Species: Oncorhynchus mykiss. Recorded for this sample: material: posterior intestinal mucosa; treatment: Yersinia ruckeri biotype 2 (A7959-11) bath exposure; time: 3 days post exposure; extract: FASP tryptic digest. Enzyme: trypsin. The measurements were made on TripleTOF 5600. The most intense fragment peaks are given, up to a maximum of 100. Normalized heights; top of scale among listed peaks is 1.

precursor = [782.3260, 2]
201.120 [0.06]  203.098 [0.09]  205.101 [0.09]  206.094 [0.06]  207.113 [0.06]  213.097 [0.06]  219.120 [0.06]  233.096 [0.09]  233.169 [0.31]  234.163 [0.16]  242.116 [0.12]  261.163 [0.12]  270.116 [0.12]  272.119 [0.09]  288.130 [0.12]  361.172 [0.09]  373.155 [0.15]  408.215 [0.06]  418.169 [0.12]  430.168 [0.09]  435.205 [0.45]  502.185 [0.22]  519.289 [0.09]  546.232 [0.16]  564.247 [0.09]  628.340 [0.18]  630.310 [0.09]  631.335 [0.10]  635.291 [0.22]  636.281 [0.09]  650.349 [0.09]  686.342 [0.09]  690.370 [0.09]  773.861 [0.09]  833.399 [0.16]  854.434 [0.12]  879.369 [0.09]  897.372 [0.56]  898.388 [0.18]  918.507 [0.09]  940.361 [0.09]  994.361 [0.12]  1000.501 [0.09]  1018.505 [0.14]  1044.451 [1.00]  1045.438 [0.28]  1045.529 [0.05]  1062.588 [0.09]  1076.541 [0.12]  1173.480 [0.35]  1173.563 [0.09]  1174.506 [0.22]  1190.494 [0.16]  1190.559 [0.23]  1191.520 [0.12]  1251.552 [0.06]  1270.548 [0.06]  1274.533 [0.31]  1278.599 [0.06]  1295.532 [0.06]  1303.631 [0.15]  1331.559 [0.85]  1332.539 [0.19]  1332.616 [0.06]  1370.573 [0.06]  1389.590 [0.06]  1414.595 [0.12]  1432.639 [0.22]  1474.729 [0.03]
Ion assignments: 435.205 = y(3)+ +MER; 564.247 = y(4)+ +E; 635.291 = y(5)+ +A; 897.372 = y(7)+ +DF; 1044.451 = y(8)+ +F; 1173.480 = y(9)+ +E; 1274.533 = y(10)+ +T; 1331.559 = y(11)+ +G; 233.096 = b(2)+ +MT; 418.169 = y(3)-NH3+; 546.232 = y(4)-H2O+; 879.369 = y(7)-H2O+; 1414.595 = y(12)-H2O+; 373.155 = b(4)-H2O+; 205.101 = a(2)+
Sequences that fit:
1. MTGTEFDFAEMER (prob. 0.99)
Elemental formula: C66H98N16O24S2; Calculated mass: 1562.6381 Da; Precursor mass error: -0.4 ppm; Backbone bonds with an ion: 8 of 12